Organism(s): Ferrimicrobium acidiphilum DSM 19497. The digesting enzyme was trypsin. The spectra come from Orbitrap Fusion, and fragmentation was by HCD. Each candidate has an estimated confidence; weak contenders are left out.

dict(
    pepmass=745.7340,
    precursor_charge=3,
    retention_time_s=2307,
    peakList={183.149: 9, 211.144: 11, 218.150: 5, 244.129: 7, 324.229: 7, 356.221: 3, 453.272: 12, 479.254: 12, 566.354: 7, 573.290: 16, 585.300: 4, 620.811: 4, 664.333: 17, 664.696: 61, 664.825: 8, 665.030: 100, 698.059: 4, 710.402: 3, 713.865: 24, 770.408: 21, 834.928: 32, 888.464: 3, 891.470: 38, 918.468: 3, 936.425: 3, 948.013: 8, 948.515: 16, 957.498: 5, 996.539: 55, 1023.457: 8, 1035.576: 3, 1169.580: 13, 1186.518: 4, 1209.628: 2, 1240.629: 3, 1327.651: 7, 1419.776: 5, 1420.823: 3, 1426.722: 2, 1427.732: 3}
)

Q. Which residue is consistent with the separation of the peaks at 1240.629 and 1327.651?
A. The match is serine (S): gap 87.022, residue mass 87.032.

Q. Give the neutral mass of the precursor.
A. 2234.180 Da, obtained as 3 × (m/z − 1.00728).

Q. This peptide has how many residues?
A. Length: 21 residues.

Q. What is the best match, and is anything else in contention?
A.
- SGVPLLEIVSAPDIRDPEEAK (0.99)

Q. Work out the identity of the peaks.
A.
183.149: PL-CO internal
211.144: PL internal
218.150: y2+
244.129: b3+
324.229: PLL internal
356.221: LLE internal
453.272: PLLE internal
479.254: y8++
566.354: PLLEI internal
573.290: y5+
585.300: y10++
620.811: y11++
664.333: y12++
664.696: y18+++
665.030: y18+++ 13C
713.865: y13++
770.408: y14++
834.928: y15++
891.470: y16++
948.013: y17++
948.515: y17++ 13C
957.498: y8+
996.539: y18++
1169.580: y10+
1240.629: y11+
1327.651: y12+
1426.722: y13+
1427.732: y13+ 13C